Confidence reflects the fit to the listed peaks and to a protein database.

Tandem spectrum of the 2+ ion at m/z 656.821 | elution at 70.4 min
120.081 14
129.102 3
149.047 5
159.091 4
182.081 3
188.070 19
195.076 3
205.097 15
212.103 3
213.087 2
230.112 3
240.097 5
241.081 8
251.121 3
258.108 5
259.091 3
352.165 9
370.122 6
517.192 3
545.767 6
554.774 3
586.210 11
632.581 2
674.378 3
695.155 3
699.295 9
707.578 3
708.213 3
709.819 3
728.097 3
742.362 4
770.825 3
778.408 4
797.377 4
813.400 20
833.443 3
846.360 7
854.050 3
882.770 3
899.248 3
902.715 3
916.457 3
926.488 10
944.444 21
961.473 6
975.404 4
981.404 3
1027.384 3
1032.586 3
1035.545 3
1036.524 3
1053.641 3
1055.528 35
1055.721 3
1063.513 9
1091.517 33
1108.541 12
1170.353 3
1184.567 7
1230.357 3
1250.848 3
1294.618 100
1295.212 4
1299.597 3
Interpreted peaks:
120.081: F immonium
159.091: W immonium
205.097: y1+
230.112: a2+
240.097: b2-H2O+
241.081: b2-NH3+
258.108: b2+
259.091: int. EE
352.165: y2+
370.122: b3-NH3+
545.767: b9-H2O++
554.774: b9++
742.362: y5+
797.377: b7-NH3+
813.400: y6+
926.488: y7+
944.444: b8-NH3+
961.473: b8+
1055.528: y8+
1091.517: b9-NH3+
1108.541: b9+
1184.567: y9+
Peptide: QEELARSFFW, probability 0.99
Molecular formula: C62H85N15O17
Cleavages seen: 7 of 9
From protein: Serine/threonine-protein kinase pim-1 (PIM1, P11309)
Position in protein: 140-149
Species: Homo sapiens
Residues whose order the peaks leave open: R6-F8

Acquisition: The origin of the sample is Homo sapiens. The sample: strain: C8166; material: T cell line cells; treatment: HIV-1 IIIB infection; extract: HLA class I-bound peptides (W6/32 immunoprecipitation). Sample preparation did not include digestion with a protease. Which instrument? Orbitrap Fusion Lumos.